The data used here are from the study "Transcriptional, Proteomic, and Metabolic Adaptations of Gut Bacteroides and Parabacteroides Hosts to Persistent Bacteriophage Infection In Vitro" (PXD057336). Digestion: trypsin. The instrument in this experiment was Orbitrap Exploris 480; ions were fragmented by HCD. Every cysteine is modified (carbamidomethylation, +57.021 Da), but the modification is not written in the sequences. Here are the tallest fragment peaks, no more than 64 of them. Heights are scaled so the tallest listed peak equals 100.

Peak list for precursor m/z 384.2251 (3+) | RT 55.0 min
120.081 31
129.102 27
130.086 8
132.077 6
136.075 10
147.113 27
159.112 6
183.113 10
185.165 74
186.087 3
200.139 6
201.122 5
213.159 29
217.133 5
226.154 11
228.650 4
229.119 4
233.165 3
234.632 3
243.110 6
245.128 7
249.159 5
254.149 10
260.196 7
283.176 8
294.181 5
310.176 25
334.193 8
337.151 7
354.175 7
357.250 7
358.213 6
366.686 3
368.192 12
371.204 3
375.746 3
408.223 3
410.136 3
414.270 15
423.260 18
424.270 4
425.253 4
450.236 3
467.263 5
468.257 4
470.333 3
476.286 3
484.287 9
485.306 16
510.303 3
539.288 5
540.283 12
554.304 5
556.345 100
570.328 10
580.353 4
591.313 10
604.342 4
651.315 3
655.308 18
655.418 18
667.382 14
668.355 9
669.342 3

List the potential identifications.
NQKLPFIYK
Estimated probability: 0.99
Other contenders: none

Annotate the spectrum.
147.113  y1
310.176  y2
423.260  y3
570.328  y4
667.382  y5
334.193  y5++
243.110  b2
371.204  b3
484.287  b4
129.102  y1-H2O
130.086  y1-NH3
510.303  y8-NH3++
354.175  b3-NH3
467.263  b4-NH3
358.213  int(LPF)
120.081  immonium F
136.075  immonium Y
Likely co-fragmented peptide: LVAAGPKL, 2+, precursor 384.75. Ions: b2 213.159, y2 260.196, y3 357.250, y4 414.270, y5 485.306, y6 556.345, y7 655.418